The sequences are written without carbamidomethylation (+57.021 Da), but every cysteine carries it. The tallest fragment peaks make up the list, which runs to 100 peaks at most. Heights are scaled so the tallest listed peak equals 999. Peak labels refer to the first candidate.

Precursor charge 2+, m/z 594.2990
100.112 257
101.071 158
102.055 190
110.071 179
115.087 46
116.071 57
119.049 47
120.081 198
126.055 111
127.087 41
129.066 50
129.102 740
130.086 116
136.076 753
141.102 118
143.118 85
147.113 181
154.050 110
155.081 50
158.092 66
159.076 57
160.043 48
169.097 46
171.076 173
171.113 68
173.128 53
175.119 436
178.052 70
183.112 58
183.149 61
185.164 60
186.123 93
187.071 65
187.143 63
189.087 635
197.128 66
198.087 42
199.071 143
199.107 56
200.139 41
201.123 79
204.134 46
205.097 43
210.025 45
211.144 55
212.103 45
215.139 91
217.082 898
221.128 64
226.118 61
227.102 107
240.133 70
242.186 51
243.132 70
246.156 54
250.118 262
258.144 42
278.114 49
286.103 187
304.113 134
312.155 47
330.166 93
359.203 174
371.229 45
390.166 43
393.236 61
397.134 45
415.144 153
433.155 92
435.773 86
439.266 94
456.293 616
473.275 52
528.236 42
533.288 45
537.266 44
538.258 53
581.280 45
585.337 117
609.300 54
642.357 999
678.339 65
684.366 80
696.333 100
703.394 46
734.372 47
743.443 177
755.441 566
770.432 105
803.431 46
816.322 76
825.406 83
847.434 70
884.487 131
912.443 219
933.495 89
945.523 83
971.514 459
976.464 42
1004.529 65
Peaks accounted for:
175.119 y1 +R
246.156 y2 +A
456.293 y4 +PL
585.337 y5 +E
642.357 y6 +G
755.441 y7 +L
884.487 y8 +E
971.514 y9 +S
217.082 b2 +SE
304.113 b3 +S
433.155 b4 +E
158.092 y1-17
439.266 y4-17
199.071 b2-18
286.103 b3-18
415.144 b4-18
189.087 a2
143.118 int(LG-28)
159.076 int(GE-28)
171.113 int(LG)
183.149 int(PL-28)
187.071 int(GE)
199.107 int(EP-28)
211.144 int(PL)
215.139 int(EL-28)
227.102 int(EP)
243.132 int(EL)
312.155 int(SEL-18)
330.166 int(SEL)
102.055 Imm-E
Candidate sequences:
  SESELGEPLAR [near certain]
Molecular formula: C49H82N14O20
Error: +0.4 ppm
Bonds covered: 8 of 10
Neutral mass: 1186.583 Da

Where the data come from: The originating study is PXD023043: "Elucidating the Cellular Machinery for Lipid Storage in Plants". Source species: Nicotiana benthamiana. Recorded for this sample: material: leaf GFP affinity capture eluate; extract: GFP-Trap pull-down, in-gel trypsin digest. Protease for the digest: trypsin. Acquisition instrument: Q Exactive.